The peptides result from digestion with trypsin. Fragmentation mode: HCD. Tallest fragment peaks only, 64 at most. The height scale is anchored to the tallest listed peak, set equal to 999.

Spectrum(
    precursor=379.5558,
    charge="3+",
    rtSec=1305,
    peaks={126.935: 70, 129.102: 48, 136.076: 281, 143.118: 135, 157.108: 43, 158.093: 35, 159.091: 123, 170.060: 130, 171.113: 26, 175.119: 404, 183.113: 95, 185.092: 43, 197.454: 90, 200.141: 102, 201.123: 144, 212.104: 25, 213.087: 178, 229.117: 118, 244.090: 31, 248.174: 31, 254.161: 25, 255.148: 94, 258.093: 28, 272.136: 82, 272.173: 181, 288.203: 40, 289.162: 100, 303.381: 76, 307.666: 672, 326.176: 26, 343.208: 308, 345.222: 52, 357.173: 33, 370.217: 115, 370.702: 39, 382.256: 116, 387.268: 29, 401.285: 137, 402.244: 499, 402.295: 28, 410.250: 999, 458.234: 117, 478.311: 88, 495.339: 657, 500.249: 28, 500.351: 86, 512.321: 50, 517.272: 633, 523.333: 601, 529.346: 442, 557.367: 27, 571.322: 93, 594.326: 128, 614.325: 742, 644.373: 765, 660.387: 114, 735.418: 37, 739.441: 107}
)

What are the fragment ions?
143.118: int. GL-CO
157.108: y1-H2O
158.093: y1-NH3
171.113: int. GL
175.119: y1
185.092: int. PD-CO
201.123: int. DI-CO
213.087: int. PD
229.117: int. DI
254.161: b2
272.136: y2-NH3
289.162: y2
307.666: y5 2+
382.256: a4
402.244: y3
410.250: b4
495.339: a5
500.249: y4-NH3
517.272: y4
523.333: b5
614.325: y5
735.418: b7

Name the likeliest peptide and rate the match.
RPVGLPDINR
Probability: 0.99
Alternative assignments: nothing close

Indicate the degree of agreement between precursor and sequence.
Compared with the calculated m/z (379.5560), the error amounts to -0.5 ppm.

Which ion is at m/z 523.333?
At m/z 523.333 the ion is b5, which denotes the first 5 residues (RPVGL), charge 1+.